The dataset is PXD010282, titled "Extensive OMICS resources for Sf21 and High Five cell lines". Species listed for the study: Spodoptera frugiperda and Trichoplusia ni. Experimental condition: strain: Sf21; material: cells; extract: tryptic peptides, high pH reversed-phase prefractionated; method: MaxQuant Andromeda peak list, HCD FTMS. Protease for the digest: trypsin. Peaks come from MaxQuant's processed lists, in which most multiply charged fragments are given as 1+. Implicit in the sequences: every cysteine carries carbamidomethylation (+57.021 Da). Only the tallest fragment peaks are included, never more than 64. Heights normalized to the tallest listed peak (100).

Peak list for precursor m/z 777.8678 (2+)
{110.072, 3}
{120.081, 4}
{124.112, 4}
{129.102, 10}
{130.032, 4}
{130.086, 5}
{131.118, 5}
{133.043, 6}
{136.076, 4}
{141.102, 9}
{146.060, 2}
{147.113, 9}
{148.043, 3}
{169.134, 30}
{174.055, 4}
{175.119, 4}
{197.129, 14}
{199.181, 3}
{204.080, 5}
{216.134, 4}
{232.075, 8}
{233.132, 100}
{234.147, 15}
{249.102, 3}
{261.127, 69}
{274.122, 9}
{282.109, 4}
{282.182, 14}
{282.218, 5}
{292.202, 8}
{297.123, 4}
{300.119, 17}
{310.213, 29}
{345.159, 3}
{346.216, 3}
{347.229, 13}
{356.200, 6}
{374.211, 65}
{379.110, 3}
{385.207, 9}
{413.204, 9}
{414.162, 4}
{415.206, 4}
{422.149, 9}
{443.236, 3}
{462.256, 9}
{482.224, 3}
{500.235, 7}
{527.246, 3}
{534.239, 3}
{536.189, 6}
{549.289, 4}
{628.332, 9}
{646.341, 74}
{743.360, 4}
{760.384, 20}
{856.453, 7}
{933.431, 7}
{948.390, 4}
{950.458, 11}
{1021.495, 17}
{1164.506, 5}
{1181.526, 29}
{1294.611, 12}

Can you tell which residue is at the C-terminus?
K, lysine.

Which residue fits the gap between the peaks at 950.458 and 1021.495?
Subtraction gives 71.037, which matches the residue mass of alanine (A) (71.037).

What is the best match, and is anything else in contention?
M[+15.9949]LICAW[+3.9949]NPSDLSK
Reliability: fairly confident, 90%
Alternative assignments: -

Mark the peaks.
129.102: y1-H2O; 130.086: y1-NH3; 133.043: immonium C(cam); 147.113: y1; 197.129: b2-CH4SO; 204.080: internal CA-CO; 216.134: y2-H2O; 232.075: internal CA; 233.132: a2; 234.147: y2; 261.127: b2; 274.122: internal IC; 282.109: internal PSD-H2O; 300.119: internal PSD; 310.213: b3-CH4SO; 345.159: internal ICA; 346.216: a3; 347.229: y3; 356.200: b3-H2O; 374.211: b3; 413.204: internal PSDL; 414.162: internal NPSD; 422.149: internal CAW[+3.9949]; 462.256: y4; 500.235: internal PSDLS; 534.239: b4; 536.189: internal CAW[+3.9949]N; 549.289: y5; 628.332: y6-H2O; 646.341: y6; 743.360: y7-NH3; 760.384: y7; 933.431: y8-NH3; 950.458: y8; 1021.495: y9; 1164.506: y10-NH3; 1181.526: y10; 1294.611: y11